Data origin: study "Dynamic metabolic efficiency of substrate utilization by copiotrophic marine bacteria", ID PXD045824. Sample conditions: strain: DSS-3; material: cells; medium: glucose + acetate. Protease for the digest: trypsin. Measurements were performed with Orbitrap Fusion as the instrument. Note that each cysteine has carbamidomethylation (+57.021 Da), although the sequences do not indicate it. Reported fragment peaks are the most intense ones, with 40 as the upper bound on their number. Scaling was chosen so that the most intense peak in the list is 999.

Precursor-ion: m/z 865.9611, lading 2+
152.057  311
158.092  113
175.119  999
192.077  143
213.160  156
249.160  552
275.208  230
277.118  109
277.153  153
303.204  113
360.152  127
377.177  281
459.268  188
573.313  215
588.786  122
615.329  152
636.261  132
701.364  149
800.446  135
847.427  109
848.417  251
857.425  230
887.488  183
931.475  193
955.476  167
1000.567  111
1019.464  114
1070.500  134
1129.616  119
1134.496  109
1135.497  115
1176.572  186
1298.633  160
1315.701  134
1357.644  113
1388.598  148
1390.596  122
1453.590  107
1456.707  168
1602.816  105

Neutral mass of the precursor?
From (m/z − 1.00728) × 2 we get 1729.908 Da.

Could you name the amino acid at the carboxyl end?
That is lysine (K).

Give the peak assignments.
y(2) = 275.208; y(7) = 800.446; y(8) = 887.488; y(9) = 1000.567; y(10) = 1129.616; y(12) = 1315.701; y(15) = 1602.816; b(9) = 931.475; b(13) = 1357.644; b(14) = 1456.707

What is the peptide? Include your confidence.
KTGESVELSPEEAVKK
Match probability: 99%

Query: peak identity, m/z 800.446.
The peak at m/z 800.446 belongs to y(7), i.e. the last 7 residues (PEEAVKK), charge 1+.

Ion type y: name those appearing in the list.
y2, y7, y8, y9, y10, y12 and y15.

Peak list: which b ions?
b9, b13 and b14.

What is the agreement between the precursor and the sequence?
Computed m/z 865.9622, giving -1.2 ppm error.